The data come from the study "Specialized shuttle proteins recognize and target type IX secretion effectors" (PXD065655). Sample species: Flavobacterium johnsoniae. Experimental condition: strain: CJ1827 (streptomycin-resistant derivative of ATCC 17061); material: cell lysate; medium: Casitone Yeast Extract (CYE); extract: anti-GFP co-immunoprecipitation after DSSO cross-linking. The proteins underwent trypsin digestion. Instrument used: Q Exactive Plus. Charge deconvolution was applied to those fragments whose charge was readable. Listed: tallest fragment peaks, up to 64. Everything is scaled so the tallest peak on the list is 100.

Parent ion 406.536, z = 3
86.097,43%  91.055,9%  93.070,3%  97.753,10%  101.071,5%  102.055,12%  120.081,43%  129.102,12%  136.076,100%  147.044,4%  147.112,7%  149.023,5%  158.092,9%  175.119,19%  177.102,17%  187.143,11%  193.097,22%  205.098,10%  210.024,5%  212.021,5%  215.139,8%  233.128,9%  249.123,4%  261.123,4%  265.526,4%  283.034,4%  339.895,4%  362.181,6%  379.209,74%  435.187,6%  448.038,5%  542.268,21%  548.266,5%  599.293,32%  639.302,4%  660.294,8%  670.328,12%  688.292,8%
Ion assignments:
  175.119 y1 +R
  379.209 y3 +GF
  542.268 y4 +Y
  599.293 y5 +G
  670.328 y6 +A
  215.139 b2 +IT
  548.266 b5 +GFE
  158.092 y1-NH3
  362.181 y3-NH3
  187.143 a2
  177.102 int(GF-CO)
  205.098 int(GF)
  435.187 int(TGFE)
  86.097 Imm-L/I
  102.055 Imm-E
  120.081 Imm-F
  136.076 Imm-Y
Plausible peptides:
  ITGFEAGYGFR (confidence 99%)
Modified residues: none
Explained intensity: 75%
Observed mass: 1216.586 Da
Stretches of unproven order: I1-T2, G3-E5, G9-F10